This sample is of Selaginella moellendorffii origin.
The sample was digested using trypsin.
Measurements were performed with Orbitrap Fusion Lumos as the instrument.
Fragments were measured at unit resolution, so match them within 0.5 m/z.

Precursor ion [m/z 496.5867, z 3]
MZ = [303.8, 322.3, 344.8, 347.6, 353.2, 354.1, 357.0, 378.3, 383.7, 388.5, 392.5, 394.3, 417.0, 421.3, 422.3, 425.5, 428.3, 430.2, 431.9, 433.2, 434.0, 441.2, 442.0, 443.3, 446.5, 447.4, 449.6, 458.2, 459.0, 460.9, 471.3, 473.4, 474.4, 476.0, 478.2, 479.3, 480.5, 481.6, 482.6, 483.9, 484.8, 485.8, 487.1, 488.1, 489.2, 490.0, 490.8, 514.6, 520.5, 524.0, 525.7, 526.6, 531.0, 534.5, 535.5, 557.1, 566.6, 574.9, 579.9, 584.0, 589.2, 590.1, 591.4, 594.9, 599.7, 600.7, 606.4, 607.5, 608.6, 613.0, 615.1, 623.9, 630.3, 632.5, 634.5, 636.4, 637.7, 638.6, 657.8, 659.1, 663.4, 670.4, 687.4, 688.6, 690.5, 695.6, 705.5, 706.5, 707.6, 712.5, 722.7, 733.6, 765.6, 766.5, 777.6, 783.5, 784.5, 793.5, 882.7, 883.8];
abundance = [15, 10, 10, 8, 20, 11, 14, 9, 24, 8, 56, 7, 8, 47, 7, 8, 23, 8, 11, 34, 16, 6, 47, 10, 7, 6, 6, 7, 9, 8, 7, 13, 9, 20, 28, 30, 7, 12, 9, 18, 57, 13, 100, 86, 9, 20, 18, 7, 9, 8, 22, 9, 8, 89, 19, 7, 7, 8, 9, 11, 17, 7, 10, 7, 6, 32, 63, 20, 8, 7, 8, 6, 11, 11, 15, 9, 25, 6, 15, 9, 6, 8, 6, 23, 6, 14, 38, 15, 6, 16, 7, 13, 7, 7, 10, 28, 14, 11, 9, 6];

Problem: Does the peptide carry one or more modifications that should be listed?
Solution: Yes. Modification list: oxidation on M12.

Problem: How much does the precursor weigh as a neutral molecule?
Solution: Evaluating 3 × (m/z − 1.00728) gives 1486.738 Da.

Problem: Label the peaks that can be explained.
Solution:
534.5: b(10)++
606.4: y(5)
392.5: b(7)++
442.0: b(8)++
421.3: y(3)
705.5: y(6)
783.5: b(7)
607.5: y(5) isotope
353.2: y(6)++
712.5: b(6)
706.5: y(6) isotope
357.0: b(6)++
784.5: b(7) isotope
584.0: b(11)++
322.3: y(2)
422.3: y(3) isotope

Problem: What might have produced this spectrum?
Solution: {"EHFANLAVNAVM(ox)R": 0.98}

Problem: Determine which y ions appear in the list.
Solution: y2, y3, y5 and y6.

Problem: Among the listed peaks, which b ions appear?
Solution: b6, b7, b8, b10 and b11.

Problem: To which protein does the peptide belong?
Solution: CCT-beta (SELMODRAFT_171093, D8RFT3), residues 171 to 183; number of other genes with the same peptide: 1.